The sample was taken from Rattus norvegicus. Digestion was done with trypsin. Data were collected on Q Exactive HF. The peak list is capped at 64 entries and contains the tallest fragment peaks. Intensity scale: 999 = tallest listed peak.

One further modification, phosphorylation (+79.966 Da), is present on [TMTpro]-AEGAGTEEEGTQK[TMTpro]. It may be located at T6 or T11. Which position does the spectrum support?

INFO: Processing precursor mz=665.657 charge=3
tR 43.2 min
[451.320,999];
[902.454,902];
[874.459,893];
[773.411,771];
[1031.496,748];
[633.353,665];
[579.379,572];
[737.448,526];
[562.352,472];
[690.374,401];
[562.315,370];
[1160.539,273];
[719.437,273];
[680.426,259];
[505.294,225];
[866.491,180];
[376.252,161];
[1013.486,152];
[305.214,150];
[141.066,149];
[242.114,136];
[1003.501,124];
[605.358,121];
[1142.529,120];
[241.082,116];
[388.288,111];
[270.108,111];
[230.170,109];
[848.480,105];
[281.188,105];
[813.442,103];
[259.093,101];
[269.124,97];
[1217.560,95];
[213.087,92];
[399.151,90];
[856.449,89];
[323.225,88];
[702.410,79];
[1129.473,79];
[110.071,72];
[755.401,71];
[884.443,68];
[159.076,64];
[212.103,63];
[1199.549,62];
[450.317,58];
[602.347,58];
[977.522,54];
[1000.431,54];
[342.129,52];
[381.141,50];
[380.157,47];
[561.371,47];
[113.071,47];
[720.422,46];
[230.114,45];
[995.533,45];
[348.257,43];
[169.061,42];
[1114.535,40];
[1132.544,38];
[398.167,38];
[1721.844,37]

Take y3 at 680.426, y4 at 737.448 and y5 at 866.491: this evidence fits T6 and not T11. The site turns out to be T6: [TMTpro]-AEGAGT[Phospho]EEEGTQK[TMTpro].

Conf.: 0.99
Fragment ions:
141.066: internal GT-18
159.076: internal GT
212.103: internal TQ-18
230.114: internal TQ
241.082: internal EE-18
259.093: internal EE
305.214: cleaved tag
348.257: a1
376.252: b1
451.320: y1
505.294: b2
561.371: y2-18
562.315: b3
562.352: y2-17
579.379: y2
605.358: a4
633.353: b4
680.426: y3
690.374: b5
719.437: y4-18
720.422: y4-17
737.448: y4
773.411: b6-98
848.480: y5-18
866.491: y5
902.454: b7-98
977.522: y6-18
995.533: y6
1000.431: b7
1031.496: b8-98
1129.473: b8
1160.539: b9-98
1217.560: b10-98